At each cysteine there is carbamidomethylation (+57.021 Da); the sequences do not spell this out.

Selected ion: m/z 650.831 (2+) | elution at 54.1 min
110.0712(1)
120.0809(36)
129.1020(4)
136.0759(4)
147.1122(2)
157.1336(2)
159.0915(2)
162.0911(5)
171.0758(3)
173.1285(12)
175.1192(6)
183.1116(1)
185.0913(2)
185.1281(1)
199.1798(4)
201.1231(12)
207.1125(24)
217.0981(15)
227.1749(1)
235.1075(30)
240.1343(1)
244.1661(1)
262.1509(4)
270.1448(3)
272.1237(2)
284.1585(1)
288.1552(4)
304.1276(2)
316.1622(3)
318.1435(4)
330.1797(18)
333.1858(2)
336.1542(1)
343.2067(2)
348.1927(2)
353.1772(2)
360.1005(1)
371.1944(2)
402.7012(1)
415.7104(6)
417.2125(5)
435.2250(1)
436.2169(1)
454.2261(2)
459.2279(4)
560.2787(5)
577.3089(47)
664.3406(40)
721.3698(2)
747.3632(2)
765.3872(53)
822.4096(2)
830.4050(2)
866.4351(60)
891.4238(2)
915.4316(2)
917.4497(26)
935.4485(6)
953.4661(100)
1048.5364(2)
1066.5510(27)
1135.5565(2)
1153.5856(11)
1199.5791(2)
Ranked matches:
1. FSLSTTSPFASR (confidence 99%)
Modified residues: none; Elemental formula: C58H89N15O19; Monoisotopic mass: 1299.6459 Da; Cleavages seen: 10 of 11; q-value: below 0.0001; Source protein: Uncharacterized protein (SMACR_03280, A0A8S9A1M6); Precursor neutral mass: 1299.647 Da
Labelled peaks: 175.1192 -> y1, 262.1509 -> y2, 333.1858 -> y3, 577.3089 -> y5, 664.3406 -> y6, 765.3872 -> y7, 866.4351 -> y8, 953.4661 -> y9, 1066.5510 -> y10, 1153.5856 -> y11, 235.1075 -> b2, 348.1927 -> b3, 435.2250 -> b4, 316.1622 -> y3-NH3, 560.2787 -> y5-NH3, 935.4485 -> y9-H2O, 1048.5364 -> y10-H2O, 217.0981 -> b2-H2O, 330.1797 -> b3-H2O, 417.2125 -> b4-H2O, 207.1125 -> a2, 173.1285 -> internal-SL-CO, 183.1116 -> internal-SL-H2O, 185.0913 -> internal-SP, 201.1231 -> internal-SL, 270.1448 -> internal-SLS-H2O, 288.1552 -> internal-SLS, 120.0809 -> F immonium

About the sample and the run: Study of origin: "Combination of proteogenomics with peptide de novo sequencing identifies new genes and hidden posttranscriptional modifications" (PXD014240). The sample originates from Sordaria macrospora. Conditions of this sample: strain: R19027 (wild type); genotype: wild type; genome: PRJNA391581; material: mycelium; time: 7 days; medium: BMM liquid medium; method: trypsin digestion, pH 8. Proteins were cut into peptides with trypsin.